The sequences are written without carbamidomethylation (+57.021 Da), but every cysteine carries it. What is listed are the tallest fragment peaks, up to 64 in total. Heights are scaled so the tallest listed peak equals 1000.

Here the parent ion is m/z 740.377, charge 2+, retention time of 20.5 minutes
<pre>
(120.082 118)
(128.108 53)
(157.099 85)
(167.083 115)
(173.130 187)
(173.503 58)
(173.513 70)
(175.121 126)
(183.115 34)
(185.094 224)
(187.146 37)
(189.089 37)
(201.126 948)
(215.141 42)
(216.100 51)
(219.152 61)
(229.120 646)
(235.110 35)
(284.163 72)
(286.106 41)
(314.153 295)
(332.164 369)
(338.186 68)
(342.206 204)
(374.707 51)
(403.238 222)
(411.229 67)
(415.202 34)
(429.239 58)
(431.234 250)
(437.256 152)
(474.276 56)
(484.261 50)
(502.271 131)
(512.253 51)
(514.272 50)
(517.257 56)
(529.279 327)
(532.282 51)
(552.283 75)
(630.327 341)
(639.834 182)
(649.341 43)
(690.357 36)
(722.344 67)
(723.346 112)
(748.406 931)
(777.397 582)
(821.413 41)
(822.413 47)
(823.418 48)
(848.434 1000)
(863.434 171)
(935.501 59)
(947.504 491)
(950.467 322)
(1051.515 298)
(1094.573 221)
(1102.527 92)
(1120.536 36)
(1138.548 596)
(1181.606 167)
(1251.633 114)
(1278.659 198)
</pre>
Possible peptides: {"DILSTSDPVDVYR": 0.99}
Modified residues: none
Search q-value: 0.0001
From protein: NADPH-dependent 1-acyldihydroxyacetone phosphate reductase (AYR1, P40471)
Observed mass: 1478.739 Da
Peak labels:
y1 175.12
internal ST 189.09
a2 201.13
b2 229.12
y2 338.19
b3 342.21
y6++ 374.71
b4-H2O 411.23
b4 429.24
y3 437.26
y9-H2O++ 517.26
y4 552.28
y6 748.41
y7 863.43
y8 950.47
y9 1051.52
y10-H2O 1120.54
y10 1138.55
y11 1251.63

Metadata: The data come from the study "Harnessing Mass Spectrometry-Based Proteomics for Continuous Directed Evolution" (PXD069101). Biological source: Saccharomyces cerevisiae. The proteins underwent trypsin digestion. The fragments were produced by HCD.